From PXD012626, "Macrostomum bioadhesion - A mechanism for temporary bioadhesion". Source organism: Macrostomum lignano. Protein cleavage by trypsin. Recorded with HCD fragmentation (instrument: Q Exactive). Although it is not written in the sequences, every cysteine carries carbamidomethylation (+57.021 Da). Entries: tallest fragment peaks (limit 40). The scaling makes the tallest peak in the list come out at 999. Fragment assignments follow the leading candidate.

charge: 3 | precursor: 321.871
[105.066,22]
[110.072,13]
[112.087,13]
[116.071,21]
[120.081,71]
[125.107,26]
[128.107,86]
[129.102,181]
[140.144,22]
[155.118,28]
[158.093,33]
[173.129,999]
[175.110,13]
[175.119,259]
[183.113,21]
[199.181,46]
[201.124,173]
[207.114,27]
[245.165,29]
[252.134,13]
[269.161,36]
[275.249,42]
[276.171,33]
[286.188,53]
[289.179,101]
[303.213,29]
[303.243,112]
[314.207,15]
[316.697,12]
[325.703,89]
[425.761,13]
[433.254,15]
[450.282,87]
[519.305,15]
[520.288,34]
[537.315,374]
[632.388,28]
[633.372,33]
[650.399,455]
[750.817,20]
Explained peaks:
175.12 → y1
303.21 → y2
450.28 → y3
537.32 → y4
269.16 → y4 2+
650.40 → y5
325.70 → y5 2+
425.76 → y7 2+
201.12 → b2
314.21 → b3
158.09 → y1-NH3
286.19 → y2-NH3
433.25 → y3-NH3
519.31 → y4-H2O
520.29 → y4-NH3
632.39 → y5-H2O
633.37 → y5-NH3
316.70 → y5-H2O 2+
183.11 → b2-H2O
173.13 → a2
276.17 → int. FK
112.09 → R-NH3 immonium
120.08 → F immonium
Proposed peptides: {"LSILSFKR": 0.99}
Theoretical neutral mass: 962.5913 Da; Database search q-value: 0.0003; Measured neutral mass: 962.591 Da; Stretches of unproven order: none